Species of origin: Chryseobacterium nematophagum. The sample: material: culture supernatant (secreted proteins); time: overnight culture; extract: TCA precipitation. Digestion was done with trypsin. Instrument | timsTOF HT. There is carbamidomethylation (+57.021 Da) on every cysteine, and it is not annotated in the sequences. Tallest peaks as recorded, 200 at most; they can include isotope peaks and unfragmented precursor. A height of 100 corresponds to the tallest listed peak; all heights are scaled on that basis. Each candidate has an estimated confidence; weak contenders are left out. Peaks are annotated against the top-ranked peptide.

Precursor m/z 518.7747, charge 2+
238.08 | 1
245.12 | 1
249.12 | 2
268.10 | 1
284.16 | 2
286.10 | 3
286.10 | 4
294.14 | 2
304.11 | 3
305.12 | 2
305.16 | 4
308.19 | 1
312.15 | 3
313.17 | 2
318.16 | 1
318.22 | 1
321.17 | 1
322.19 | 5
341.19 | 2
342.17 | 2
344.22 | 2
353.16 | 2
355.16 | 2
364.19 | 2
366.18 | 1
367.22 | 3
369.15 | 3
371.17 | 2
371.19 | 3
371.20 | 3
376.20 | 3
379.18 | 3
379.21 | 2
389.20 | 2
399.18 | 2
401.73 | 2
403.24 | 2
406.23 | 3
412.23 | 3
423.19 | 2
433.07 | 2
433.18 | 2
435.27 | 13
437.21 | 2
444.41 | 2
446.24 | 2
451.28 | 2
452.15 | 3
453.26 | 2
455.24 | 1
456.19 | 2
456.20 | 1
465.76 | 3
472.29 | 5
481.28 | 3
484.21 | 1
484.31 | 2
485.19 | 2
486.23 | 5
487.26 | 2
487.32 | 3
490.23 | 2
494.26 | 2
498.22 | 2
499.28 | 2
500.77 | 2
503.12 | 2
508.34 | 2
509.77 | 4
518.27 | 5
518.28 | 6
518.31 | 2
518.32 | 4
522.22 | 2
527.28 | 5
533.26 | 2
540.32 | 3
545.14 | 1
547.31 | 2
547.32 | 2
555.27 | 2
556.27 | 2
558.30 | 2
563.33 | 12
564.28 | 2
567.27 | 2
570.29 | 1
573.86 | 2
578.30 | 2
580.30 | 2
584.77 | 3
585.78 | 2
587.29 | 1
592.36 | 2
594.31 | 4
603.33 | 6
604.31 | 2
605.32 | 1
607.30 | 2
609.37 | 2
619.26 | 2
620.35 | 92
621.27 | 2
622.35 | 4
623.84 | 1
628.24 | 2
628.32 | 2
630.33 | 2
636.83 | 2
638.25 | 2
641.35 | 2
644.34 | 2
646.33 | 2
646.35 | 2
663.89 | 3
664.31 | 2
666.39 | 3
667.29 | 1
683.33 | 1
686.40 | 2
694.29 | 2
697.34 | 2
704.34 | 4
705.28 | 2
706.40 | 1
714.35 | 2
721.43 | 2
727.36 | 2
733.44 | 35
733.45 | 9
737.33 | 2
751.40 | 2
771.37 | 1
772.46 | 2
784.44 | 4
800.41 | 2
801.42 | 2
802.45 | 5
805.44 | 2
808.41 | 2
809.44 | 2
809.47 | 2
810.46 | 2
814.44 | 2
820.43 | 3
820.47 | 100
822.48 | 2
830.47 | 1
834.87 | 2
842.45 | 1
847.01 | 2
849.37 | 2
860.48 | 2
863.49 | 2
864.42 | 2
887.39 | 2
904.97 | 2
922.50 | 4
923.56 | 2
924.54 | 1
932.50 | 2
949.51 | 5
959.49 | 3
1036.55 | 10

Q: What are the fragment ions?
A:
y2 322.19
y3 435.27
y4 563.33
y5 620.35
y6 733.44
y6++ 367.22
y7 820.47
y8 949.51
b3 304.11
y2-NH3 305.16
y5-NH3 603.33
y7-H2O 802.45
y7-H2O++ 401.73
y8-NH3 932.50
b3-H2O 286.10
b5-H2O 456.20
p-H2O++ 509.77
p 1036.55
int GQLF 446.24

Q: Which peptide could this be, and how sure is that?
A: SESLGQLFR
Match confidence: 99%